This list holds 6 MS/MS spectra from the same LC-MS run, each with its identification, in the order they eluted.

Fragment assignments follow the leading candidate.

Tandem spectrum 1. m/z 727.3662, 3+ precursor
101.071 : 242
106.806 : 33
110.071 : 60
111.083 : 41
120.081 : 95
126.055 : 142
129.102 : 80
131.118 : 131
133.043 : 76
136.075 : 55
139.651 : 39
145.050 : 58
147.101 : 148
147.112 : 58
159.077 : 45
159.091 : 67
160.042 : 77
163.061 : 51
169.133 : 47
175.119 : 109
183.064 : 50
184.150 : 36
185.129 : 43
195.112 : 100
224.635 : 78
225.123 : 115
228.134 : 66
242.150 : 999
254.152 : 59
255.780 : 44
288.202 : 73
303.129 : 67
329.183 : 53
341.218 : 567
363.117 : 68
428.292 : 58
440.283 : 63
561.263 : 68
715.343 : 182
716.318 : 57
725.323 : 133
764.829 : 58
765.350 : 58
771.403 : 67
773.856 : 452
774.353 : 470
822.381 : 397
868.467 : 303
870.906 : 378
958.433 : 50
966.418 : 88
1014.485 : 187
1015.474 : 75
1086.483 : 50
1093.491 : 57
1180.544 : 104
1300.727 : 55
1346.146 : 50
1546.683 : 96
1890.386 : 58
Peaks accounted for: y1 +R = 175.119, y7 = 561.263, y9 +PG = 715.343, y14 = 1180.544, y17^2 +PGD = 725.323, y18 +P = 1546.683, y18^2 = 773.856, y19^2 +P = 822.381, y20^2 +P = 870.906, b2 +LQ = 242.150, b3 +V = 341.218, b4 +V = 440.283, y17-H2O^2 = 716.318, y18-NH3^2 = 765.350, b2-NH3 = 225.123, AS internal = 159.077, PP internal = 195.112, QV internal = 228.134, Imm-Q = 101.071, Imm-H = 110.071, y18^2 isotope = 774.353
Potential peptides:
#1 LQVVPPPPGDSPGHSPGGGASGGR: 90%
Calculated mass: 2179.0770 Da
Precursor neutral mass: 2179.077 Da
Order taken from the database: L1-Q2, P8-D10, S11-S15, P16-G17, G18-G23

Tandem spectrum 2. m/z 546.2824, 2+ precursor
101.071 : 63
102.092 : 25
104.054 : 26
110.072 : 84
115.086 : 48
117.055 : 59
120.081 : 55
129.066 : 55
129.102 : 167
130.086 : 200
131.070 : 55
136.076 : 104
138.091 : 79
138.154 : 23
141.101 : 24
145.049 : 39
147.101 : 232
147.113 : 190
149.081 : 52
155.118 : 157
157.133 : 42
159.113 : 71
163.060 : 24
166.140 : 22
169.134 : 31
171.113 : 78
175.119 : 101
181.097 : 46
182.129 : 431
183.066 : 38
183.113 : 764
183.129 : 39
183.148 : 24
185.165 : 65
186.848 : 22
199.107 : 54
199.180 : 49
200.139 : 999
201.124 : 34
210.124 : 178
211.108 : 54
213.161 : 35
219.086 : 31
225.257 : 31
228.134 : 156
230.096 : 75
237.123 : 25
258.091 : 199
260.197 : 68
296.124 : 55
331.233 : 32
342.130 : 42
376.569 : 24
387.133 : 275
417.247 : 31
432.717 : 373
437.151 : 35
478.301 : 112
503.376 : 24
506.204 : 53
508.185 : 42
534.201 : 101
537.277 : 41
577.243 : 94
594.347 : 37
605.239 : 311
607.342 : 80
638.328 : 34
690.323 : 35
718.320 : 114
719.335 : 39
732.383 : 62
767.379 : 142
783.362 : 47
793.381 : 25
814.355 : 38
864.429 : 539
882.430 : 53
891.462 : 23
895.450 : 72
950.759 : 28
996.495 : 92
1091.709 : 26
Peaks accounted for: y1 +K = 147.113, y2 +I = 260.197, y3 +A = 331.233, y4 +F = 478.301, y5 +E = 607.342, y6 +C[Carbamidomethyl] = 767.379, y7 +P = 864.429, y7^2 = 432.717, b2 +QV = 228.134, y1-H2O = 129.102, y1-NH3 = 130.086, b2-H2O = 210.124, b2-NH3 = 211.108, b7-H2O = 814.355, a1 = 101.071, a2 = 200.139, precursor-H2O^2 = 537.277, PC[Carbamidomethyl]E internal = 387.133, C[Carbamidomethyl]EF internal = 437.151, C[Carbamidomethyl]EFA internal = 508.185, PC[Carbamidomethyl]EF internal = 534.201, PC[Carbamidomethyl]EFA internal = 605.239, PC[Carbamidomethyl]EFAI internal = 718.320, Imm-F = 120.081
Potential peptides:
#1 QVPC[Carbamidomethyl]EFAIK: 99%
Calculated mass: 1090.5481 Da
Precursor neutral mass: 1090.550 Da
Order taken from the database: Q1-V2

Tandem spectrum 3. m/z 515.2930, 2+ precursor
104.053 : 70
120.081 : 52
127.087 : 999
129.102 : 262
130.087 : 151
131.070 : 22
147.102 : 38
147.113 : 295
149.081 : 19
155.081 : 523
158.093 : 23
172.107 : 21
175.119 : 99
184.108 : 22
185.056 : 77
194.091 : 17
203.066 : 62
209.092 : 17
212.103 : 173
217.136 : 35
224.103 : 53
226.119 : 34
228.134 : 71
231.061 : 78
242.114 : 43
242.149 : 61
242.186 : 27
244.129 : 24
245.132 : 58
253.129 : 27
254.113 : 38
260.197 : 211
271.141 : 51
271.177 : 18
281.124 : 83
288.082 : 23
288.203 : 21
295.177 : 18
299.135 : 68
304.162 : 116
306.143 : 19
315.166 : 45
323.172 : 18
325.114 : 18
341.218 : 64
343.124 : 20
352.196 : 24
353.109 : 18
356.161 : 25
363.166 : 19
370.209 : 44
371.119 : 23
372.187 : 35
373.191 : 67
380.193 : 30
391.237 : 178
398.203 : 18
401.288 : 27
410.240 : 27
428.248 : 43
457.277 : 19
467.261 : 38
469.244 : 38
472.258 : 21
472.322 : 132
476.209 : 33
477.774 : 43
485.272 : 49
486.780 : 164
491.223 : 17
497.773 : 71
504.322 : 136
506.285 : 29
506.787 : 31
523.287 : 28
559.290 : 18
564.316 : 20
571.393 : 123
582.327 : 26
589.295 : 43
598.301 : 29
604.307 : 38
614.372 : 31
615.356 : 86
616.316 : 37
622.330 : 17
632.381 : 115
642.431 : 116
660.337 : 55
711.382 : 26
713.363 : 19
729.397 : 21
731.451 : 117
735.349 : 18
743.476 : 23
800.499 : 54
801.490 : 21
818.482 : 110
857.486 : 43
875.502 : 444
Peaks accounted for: y1 +K = 147.113, y2 +L = 260.197, y3 +M = 391.237, y4 +L = 504.322, y5 +Q = 632.381, y6 +V = 731.451, y7 +S = 818.482, y8 +G = 875.502, y9^2 +P = 486.780, b2 +GP = 155.081, b3 +G = 212.103, b4 +S = 299.135, b5 +V = 398.203, y1-H2O = 129.102, y1-NH3 = 130.087, y2-H2O = 242.186, y5-NH3 = 615.356, y8-H2O = 857.486, y9-H2O^2 = 477.774, b3-H2O = 194.091, b4-H2O = 281.124, b5-H2O = 380.193, a2 = 127.087, a3 = 184.108, a4 = 271.141, a5 = 370.209, precursor-H2O^2 = 506.285, LM-CO internal = 217.136, PGS-H2O internal = 224.103, GSV-H2O internal = 226.119, VQ internal = 228.134, PGS internal = 242.114, QL internal = 242.149, GSV internal = 244.129, LM internal = 245.132, SVQ internal = 315.166, VQL internal = 341.218, GSVQ internal = 372.187, QLM internal = 373.191, SVQL internal = 428.248, PGSVQ internal = 469.244, VQLM internal = 472.258, PGSVQL internal = 582.327, Imm-M = 104.053, precursor-H2O^2 isotope = 506.787
Potential peptides:
#1 GPGSVQLMLK: 99%
Calculated mass: 1028.5689 Da
Precursor neutral mass: 1028.571 Da
Order taken from the database: none

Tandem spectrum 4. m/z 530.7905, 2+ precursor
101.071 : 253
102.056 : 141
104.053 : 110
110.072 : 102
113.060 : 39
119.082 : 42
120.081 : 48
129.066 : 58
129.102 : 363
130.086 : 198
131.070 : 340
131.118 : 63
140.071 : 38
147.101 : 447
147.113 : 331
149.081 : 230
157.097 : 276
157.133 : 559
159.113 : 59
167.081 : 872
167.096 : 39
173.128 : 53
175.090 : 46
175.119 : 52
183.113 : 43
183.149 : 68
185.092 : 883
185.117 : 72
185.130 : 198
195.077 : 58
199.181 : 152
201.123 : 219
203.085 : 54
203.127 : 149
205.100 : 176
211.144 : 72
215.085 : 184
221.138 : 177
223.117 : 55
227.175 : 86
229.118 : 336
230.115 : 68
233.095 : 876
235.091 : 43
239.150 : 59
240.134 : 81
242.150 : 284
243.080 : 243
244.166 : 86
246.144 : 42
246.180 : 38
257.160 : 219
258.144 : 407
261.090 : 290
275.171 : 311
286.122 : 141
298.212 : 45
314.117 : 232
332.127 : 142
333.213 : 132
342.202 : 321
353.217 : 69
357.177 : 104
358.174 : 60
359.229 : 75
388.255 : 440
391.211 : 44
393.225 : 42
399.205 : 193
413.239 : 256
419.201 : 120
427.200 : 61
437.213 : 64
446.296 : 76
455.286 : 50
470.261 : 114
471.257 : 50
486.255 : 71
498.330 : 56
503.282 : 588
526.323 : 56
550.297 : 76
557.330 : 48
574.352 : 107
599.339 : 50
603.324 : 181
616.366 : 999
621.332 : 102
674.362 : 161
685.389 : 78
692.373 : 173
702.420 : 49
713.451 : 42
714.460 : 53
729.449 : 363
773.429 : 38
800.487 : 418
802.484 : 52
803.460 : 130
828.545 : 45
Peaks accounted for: y1 +K = 147.113, y2 +Q = 275.171, y3 +L = 388.255, y4 +D = 503.282, y5 +I = 616.366, y6 +I = 729.449, y7 +A = 800.487, b2 +EM = 261.090, b3 +A = 332.127, y1-H2O = 129.102, y1-NH3 = 130.086, y2-H2O = 257.160, y2-NH3 = 258.144, y4-NH3 = 486.255, y5-NH3 = 599.339, b2-H2O = 243.080, b3-H2O = 314.117, b4-H2O = 427.200, a1 = 102.056, a2 = 233.095, AII internal = 298.212, IID internal = 342.202, DLQ internal = 357.177, AIID internal = 413.239, IIDL internal = 455.286, IDLQ internal = 470.261, Imm-Q = 101.071, Imm-M = 104.053
Potential peptides:
#1 EMAIIDLQK: 99%
Calculated mass: 1059.5634 Da
Precursor neutral mass: 1059.566 Da
Order taken from the database: E1-M2

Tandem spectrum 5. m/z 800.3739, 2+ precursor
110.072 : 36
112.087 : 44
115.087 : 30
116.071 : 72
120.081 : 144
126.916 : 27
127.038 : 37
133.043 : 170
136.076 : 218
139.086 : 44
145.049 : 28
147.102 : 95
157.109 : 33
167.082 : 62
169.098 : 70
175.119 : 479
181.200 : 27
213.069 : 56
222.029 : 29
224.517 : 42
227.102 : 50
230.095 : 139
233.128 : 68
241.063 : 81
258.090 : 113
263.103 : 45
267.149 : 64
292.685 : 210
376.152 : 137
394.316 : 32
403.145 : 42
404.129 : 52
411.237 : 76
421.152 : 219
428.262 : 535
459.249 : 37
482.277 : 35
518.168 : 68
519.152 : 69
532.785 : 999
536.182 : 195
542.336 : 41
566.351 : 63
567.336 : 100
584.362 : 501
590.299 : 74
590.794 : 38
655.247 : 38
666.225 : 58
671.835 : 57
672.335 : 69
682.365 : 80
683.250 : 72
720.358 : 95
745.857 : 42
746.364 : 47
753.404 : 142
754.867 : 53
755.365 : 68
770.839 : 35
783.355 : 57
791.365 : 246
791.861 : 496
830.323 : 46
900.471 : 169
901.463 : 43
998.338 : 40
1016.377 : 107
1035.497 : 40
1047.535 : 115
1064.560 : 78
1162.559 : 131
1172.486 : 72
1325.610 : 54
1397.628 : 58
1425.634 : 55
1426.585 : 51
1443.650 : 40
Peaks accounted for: y1 +R = 175.119, y4 +PGV = 428.262, y5 +R = 584.362, y8^2 +FAD = 459.249, y9 +F = 1064.560, y9^2 = 532.785, y10^2 +D = 590.299, y11^2 +Y = 671.835, y12^2 +P = 720.358, b2 +C[Carbamidomethyl]P = 258.090, b3 +Y = 421.152, b4 +D = 536.182, b5 +F = 683.250, b6 +F = 830.323, b8 +AD = 1016.377, b9 +R = 1172.486, b12 +PGV = 1425.634, y1-H2O = 157.109, y4-NH3 = 411.237, y5-NH3 = 567.336, y6-NH3 = 682.365, y7-NH3 = 753.404, y8-NH3 = 900.471, y9-NH3 = 1047.535, y10-NH3 = 1162.559, b3-H2O = 403.145, b4-H2O = 518.168, a1 = 133.043, a2 = 230.095, a12 = 1397.628, precursor-H2O^2 = 791.365, precursor-NH3^2 = 791.861, DF internal = 263.103, PYD internal = 376.152, Imm-R-NH3 = 112.087, Imm-F = 120.081, Imm-Y = 136.076, y11^2 isotope = 672.335
Potential peptides:
#1 C[Carbamidomethyl]PYDFFADRPGVR: 99%
Calculated mass: 1598.7300 Da
Precursor neutral mass: 1598.733 Da
Order taken from the database: A7-D8, P10-V12

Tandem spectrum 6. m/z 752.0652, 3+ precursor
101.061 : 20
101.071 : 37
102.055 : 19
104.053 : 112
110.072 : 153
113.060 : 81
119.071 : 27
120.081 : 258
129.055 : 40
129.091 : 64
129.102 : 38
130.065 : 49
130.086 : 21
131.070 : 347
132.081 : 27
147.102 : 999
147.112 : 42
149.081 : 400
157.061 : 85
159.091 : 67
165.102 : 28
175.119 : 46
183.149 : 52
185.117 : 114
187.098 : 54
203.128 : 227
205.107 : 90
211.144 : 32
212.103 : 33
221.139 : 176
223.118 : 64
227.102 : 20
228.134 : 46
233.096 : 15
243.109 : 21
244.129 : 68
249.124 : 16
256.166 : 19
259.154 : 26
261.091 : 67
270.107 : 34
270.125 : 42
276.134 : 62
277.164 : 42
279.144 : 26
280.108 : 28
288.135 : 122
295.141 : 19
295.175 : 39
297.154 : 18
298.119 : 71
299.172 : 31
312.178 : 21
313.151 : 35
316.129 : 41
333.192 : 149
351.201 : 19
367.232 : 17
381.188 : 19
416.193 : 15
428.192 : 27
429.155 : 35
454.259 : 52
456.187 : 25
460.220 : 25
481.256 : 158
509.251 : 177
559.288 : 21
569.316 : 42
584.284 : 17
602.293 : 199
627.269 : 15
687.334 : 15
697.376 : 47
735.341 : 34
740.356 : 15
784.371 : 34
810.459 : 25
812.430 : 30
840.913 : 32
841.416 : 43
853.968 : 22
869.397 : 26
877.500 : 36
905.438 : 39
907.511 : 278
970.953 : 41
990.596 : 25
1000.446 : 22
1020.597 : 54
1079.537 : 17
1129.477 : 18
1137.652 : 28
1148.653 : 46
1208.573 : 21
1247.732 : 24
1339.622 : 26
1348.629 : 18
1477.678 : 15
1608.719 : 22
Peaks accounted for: y1 +R = 175.119, y2 +H = 312.178, y5 +SAV = 569.316, y6 +Q = 697.376, y7 +L = 810.459, y8 +P = 907.511, y8^2 = 454.259, y9 +L = 1020.597, y10 +Q = 1148.653, y11 +V = 1247.732, y15^2 = 853.968, b3-H2O = 288.135, b4-H2O = 416.193, Imm-Q = 101.071, Imm-H = 110.072, Imm-F = 120.081
Potential peptides:
#1 GTFQNPNTFVQLPLQSAVHR: 99%
Calculated mass: 2253.1654 Da
Precursor neutral mass: 2253.174 Da
Order taken from the database: G1-N5, P6-F9, S16-V18

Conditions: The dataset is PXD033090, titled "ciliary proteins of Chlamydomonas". Sample from Chlamydomonas reinhardtii. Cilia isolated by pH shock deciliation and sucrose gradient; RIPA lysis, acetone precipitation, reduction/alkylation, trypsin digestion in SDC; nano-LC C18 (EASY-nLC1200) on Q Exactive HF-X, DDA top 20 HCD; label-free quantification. Sample conditions: strain: 21gr (CC-1690, mt+); genotype: wild type; material: cilia. The digestion used trypsin. MS2 fragmentation method: HCD.